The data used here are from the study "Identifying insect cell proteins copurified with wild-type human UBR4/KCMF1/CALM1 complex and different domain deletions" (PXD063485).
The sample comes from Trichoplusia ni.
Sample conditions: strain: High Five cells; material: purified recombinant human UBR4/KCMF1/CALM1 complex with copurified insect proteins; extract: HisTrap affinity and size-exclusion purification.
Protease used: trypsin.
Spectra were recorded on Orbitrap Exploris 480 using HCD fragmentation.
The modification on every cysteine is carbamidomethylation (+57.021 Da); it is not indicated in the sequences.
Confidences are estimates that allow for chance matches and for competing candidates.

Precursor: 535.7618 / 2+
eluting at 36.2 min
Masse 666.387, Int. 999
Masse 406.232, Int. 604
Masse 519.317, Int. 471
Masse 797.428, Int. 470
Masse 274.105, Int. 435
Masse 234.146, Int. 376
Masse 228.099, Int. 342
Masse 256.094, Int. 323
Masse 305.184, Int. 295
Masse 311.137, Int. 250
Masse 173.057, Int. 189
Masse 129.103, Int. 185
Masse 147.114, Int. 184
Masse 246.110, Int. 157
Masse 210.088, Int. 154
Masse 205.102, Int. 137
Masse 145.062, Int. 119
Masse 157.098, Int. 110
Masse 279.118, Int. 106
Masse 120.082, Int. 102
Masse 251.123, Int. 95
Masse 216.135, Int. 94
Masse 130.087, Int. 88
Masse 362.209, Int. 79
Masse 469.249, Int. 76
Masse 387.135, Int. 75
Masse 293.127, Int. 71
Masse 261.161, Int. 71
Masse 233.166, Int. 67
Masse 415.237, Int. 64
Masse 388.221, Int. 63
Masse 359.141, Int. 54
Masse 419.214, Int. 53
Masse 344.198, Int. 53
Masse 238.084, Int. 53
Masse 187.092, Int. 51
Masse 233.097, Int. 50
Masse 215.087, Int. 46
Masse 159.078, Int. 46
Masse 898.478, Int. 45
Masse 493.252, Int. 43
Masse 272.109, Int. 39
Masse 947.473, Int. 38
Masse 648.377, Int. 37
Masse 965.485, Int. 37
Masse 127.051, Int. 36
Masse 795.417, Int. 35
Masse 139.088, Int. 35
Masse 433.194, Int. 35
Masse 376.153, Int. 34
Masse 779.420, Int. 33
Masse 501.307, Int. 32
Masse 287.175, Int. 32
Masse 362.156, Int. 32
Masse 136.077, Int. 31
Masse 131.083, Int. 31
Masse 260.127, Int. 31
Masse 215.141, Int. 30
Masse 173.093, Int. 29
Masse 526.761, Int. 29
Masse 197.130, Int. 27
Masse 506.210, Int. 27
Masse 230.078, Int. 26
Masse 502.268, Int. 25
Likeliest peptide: DGTMFITASK
P(correct): 0.99
Bonds covered: 8 of 9 | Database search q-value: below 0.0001 | From protein: Eukaryotic translation initiation factor 3 subunit I (LOC113494477, A0A7E5VK21) | Protein positions: 200-209 | Order taken from the database: D1-G2
What each peak is:
Masse 666.387, Int. 999 [y_6+]
Masse 406.232, Int. 604 [y_4+]
Masse 519.317, Int. 471 [y_5+]
Masse 797.428, Int. 470 [y_7+]
Masse 274.105, Int. 435 [b_3+]
Masse 234.146, Int. 376 [y_2+]
Masse 228.099, Int. 342 [?]
Masse 256.094, Int. 323 [b_3-H2O+]
Masse 305.184, Int. 295 [y_3+]
Masse 311.137, Int. 250 [?]
Masse 173.057, Int. 189 [b_2+]
Masse 129.103, Int. 185 [y_1-H2O+]
Masse 147.114, Int. 184 [y_1+]
Masse 246.110, Int. 157 [a_3+]
Masse 210.088, Int. 154 [?]
Masse 205.102, Int. 137 [internal TM-CO]
Masse 145.062, Int. 119 [a_2+]
Masse 157.098, Int. 110 [?]
Masse 279.118, Int. 106 [internal MF]
Masse 120.082, Int. 102 [imm(F)]
Masse 251.123, Int. 95 [internal MF-CO]
Masse 216.135, Int. 94 [y_2-H2O+]
Masse 130.087, Int. 88 [y_1-NH3+]
Masse 362.209, Int. 79 [internal FIT]
Masse 469.249, Int. 76 [y_9-H2O++]
Masse 387.135, Int. 75 [b_4-H2O+]
Masse 293.127, Int. 71 [?]
Masse 261.161, Int. 71 [internal FI]
Masse 233.166, Int. 67 [internal FI-CO]
Masse 415.237, Int. 64 [?]
Masse 388.221, Int. 63 [y_4-H2O+]
Masse 359.141, Int. 54 [?]
Masse 419.214, Int. 53 [?]
Masse 344.198, Int. 53 [internal FIT-H2O]
Masse 238.084, Int. 53 [?]
Masse 187.092, Int. 51 [?]
Masse 233.097, Int. 50 [internal TM]
Masse 215.087, Int. 46 [internal TM-H2O]
Masse 159.078, Int. 46 [internal GT]
Masse 898.478, Int. 45 [y_8+]
Masse 493.252, Int. 43 [internal TMFI]
Masse 272.109, Int. 39 [?]
Masse 947.473, Int. 38 [?]
Masse 648.377, Int. 37 [y_6-H2O+]
Masse 965.485, Int. 37 [?]
Masse 127.051, Int. 36 [?]
Masse 795.417, Int. 35 [?]
Masse 139.088, Int. 35 [?]
Masse 433.194, Int. 35 [?]
Masse 376.153, Int. 34 [?]
Masse 779.420, Int. 33 [y_7-H2O+]
Masse 501.307, Int. 32 [y_5-H2O+]
Masse 287.175, Int. 32 [y_3-H2O+]
Masse 362.156, Int. 32 [?]
Masse 136.077, Int. 31 [?]
Masse 131.083, Int. 31 [internal GT-CO]
Masse 260.127, Int. 31 [internal TAS]
Masse 215.141, Int. 30 [internal IT]
Masse 173.093, Int. 29 [internal TA]
Masse 526.761, Int. 29 [precursor-H2O++]
Masse 197.130, Int. 27 [internal IT-H2O]
Masse 506.210, Int. 27 [?]
Masse 230.078, Int. 26 [?]
Masse 502.268, Int. 25 [?]